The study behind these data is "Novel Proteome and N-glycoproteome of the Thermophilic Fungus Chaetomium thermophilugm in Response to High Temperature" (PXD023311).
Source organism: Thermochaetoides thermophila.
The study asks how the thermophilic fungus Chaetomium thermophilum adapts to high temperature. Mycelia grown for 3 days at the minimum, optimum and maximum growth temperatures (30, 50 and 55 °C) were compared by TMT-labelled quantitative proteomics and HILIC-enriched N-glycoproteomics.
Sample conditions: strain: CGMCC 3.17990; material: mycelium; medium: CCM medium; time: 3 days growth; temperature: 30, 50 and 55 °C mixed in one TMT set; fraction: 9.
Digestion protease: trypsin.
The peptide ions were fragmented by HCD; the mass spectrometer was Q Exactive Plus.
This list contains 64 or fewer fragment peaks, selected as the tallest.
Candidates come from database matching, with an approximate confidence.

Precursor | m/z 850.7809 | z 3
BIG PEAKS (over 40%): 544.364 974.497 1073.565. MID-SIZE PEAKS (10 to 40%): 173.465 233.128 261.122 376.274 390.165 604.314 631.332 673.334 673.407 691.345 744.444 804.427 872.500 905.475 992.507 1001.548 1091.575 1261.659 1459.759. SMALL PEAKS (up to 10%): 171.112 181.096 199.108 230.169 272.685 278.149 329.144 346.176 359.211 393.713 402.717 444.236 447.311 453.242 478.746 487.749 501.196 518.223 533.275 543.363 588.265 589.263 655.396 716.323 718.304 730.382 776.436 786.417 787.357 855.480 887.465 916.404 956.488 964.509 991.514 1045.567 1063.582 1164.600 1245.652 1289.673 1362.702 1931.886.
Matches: {"(tmt)-ESSASITSVPTPYEQAEPAK(tmt)": "99%"}
Modifications: a TMT 6/10/11-plex tag on the N-terminus and a TMT 6/10/11-plex tag on K20; Molecular formula: C106[13C]8H182N24[15N]2O39; Intensity explained: 89%; Backbone bonds with an ion: 18 of 19; Protein's organism: Chaetomium thermophilum; Order taken from the database: none
Identified fragments: 544.36 is y3; 974.50 is b8-H2O; 1073.57 is b9-H2O; 691.35 is b5; 992.51 is b8; 1091.58 is b9; 673.41 is y4; 744.44 is y5; 804.43 is b6; 1261.66 is y9; 905.48 is b7; 1459.76 is y11; 376.27 is y1; 390.17 is int. PYE; 673.33 is b5-H2O; 872.50 is y6; 604.31 is b4; 631.33 is y9²⁺; 261.12 is int. PY; 1001.55 is y7; 233.13 is int. PY-CO; 1289.67 is b11; 1063.58 is a9; 518.22 is int. PYEQ; 718.30 is int. PYEQAE; 655.40 is y4-H2O; 786.42 is b6-H2O; 589.26 is int. PYEQA; 447.31 is y2; 230.17 is intact tag; 199.11 is int. PT; 887.47 is b7-H2O; 855.48 is y6-NH3; 329.14 is int. EQA; 588.27 is int. PTPYE; 171.11 is int. PT-CO; 272.69 is y3²⁺; 964.51 is a8; 181.10 is int. PT-H2O; 716.32 is int. PTPYEQ; 533.28 is b3; 730.38 is y11²⁺; 1164.60 is y8; 359.21 is b1; 776.44 is a6; 1362.70 is y10